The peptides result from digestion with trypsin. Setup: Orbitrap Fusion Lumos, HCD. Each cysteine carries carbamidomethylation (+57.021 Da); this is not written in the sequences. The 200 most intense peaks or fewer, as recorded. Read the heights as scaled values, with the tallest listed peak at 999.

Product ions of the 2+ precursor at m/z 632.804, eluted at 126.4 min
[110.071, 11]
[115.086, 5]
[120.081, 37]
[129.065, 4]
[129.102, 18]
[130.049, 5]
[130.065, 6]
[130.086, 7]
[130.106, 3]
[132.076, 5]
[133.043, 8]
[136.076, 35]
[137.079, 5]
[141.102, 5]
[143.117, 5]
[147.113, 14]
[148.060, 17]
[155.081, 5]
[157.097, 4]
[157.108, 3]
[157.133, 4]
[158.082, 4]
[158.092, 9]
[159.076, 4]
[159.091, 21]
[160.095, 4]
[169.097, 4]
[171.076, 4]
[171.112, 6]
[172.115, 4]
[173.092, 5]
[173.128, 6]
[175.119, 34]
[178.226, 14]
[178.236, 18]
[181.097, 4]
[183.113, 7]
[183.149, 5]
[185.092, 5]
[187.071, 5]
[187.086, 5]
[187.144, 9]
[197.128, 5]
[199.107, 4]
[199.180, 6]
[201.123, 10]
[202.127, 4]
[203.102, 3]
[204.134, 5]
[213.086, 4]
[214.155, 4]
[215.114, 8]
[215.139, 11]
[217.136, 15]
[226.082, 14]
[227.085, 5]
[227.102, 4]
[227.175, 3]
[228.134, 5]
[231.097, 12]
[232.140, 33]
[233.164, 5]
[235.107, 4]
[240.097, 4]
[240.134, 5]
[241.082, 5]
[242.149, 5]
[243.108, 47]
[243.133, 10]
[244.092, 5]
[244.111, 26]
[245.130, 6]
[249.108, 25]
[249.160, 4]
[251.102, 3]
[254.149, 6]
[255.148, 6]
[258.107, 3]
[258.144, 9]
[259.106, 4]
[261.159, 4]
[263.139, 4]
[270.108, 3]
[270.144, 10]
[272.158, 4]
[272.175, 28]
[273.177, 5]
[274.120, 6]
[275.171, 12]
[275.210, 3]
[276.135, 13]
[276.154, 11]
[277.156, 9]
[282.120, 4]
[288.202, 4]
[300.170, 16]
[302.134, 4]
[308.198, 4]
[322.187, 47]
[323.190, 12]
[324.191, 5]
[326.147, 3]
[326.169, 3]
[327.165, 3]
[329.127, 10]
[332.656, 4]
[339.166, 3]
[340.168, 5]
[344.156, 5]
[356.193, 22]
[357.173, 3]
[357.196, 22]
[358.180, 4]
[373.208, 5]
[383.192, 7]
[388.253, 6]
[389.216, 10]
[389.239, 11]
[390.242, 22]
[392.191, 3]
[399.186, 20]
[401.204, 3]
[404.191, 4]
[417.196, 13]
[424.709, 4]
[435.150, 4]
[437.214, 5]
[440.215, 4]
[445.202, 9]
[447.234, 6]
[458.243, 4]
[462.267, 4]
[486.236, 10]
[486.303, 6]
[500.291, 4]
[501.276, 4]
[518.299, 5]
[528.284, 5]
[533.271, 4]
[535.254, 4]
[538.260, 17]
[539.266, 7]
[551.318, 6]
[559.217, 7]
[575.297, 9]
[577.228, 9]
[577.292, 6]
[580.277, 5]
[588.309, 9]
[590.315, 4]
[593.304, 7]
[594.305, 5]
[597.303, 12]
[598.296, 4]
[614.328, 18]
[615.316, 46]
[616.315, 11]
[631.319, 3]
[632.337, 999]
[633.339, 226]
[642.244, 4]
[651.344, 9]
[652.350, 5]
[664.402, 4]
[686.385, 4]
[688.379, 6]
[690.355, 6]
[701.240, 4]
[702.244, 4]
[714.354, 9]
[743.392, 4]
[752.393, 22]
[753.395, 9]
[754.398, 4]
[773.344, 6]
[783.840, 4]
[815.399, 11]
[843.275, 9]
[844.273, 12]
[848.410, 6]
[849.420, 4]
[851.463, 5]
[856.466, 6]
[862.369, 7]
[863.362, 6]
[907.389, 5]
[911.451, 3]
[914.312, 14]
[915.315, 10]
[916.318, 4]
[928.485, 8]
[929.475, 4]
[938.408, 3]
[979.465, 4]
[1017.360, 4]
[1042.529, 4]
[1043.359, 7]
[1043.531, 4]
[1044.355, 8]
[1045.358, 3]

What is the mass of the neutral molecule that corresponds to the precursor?
Taking the proton mass 1.00728 off the m/z and then multiplying by 2 gives 1263.593 Da.

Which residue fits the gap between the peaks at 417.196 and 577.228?
A difference of 160.032 is observed; it matches cysteine (C) with carbamidomethylation, residue mass 160.031.

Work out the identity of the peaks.
148.06 -> y1 +E, 249.11 -> y2 +T, 417.20 -> y4 +PA, 577.23 -> y5 +C, 300.17 -> b2 +WI, 447.23 -> b3 +F, 575.30 -> b4 +Q, 688.38 -> b5 +I, 848.41 -> b6 +C, 130.05 -> y1-H2O, 231.10 -> y2-H2O, 302.13 -> y3-H2O, 399.19 -> y4-H2O, 559.22 -> y5-H2O, 272.18 -> a2, 270.14 -> int PAT, 329.13 -> int CPA, 389.22 -> int IFQ, 120.08 -> immonium F, 133.04 -> immonium C(cam), 159.09 -> immonium W, 160.10 -> immonium W M+1, 273.18 -> a2 M+1, 849.42 -> b6 M+1

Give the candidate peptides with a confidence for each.
WIFQICPATE (near certain, 99%)